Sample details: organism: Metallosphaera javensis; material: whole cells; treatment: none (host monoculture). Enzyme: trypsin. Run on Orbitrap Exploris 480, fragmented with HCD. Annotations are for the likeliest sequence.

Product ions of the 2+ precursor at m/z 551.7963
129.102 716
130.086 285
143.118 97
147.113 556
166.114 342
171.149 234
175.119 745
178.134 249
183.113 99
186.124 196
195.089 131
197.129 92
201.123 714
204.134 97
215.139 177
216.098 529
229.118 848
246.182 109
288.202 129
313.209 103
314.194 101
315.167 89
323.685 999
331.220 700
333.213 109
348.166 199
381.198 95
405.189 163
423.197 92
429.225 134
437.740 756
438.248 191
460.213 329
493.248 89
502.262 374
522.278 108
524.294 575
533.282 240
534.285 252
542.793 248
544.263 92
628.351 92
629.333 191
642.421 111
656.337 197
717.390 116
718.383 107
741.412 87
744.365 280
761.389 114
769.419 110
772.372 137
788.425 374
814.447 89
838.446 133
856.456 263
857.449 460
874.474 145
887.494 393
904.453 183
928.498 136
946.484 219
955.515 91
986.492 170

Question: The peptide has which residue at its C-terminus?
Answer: Arginine, R.

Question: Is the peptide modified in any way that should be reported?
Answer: Nope.

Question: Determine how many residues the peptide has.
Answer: A total of 9 residues.

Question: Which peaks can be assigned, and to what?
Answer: y5++ at 323.685 | b2+ at 229.118 | y7++ at 437.740 | y1+ at 175.119 | a2+ at 201.123 | y2+ at 331.220 | y7-NH3+ at 857.449 | y8++ at 502.262 | y6-NH3+ at 744.365 | y7-H2O+ at 856.456 | p-H2O++ at 542.793 | y5-NH3+ at 629.333 | y8-NH3+ at 986.492 | y7+ at 874.474 | b7+ at 772.372 | y6+ at 761.389 | y2-H2O+ at 313.209 | y2-NH3+ at 314.194 | y6++ at 381.198 | y5-H2O+ at 628.351

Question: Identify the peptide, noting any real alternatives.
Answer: VELDTVDRR (prob. 99%)

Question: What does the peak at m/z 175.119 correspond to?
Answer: Peak at m/z 175.119, assigned y1+: the last residue (R), charge 1+.

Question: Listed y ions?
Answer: y1, y2, y5, y6, y7 and y8.